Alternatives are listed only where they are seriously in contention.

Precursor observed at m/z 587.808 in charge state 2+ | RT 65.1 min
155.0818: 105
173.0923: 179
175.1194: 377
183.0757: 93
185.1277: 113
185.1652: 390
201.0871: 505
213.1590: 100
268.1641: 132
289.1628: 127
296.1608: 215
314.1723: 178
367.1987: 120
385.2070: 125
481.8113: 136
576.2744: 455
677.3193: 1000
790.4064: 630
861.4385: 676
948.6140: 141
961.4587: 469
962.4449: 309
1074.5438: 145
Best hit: EALALTASENR
Assignment confidence: secure
Other candidates: none found
Modified residues: none
Molecular formula: C48H83N15O19
Explained intensity: 71%
Bond coverage: 7 of 10
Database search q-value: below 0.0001
Order not fixed by the main ion series: E1-A2, A7-E9
Fragment ions: 175.1194 y1; 289.1628 y2; 576.2744 y5; 677.3193 y6; 790.4064 y7; 861.4385 y8; 201.0871 b2; 314.1723 b3; 385.2070 b4; 183.0757 b2-H2O; 296.1608 b3-H2O; 367.1987 b4-H2O; 173.0923 a2; 185.1277 internal AL

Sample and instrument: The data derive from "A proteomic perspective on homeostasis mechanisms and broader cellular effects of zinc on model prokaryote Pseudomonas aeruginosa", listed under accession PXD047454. Source species: Pseudomonas aeruginosa PAO1. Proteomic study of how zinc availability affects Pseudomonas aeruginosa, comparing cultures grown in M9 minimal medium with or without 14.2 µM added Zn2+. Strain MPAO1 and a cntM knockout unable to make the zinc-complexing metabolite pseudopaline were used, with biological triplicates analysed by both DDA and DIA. Sample conditions: material: cells; medium: M9 minimal medium; time: 16 h (mid-log phase). The proteins were cleaved with trypsin. These spectra were measured on Q Exactive.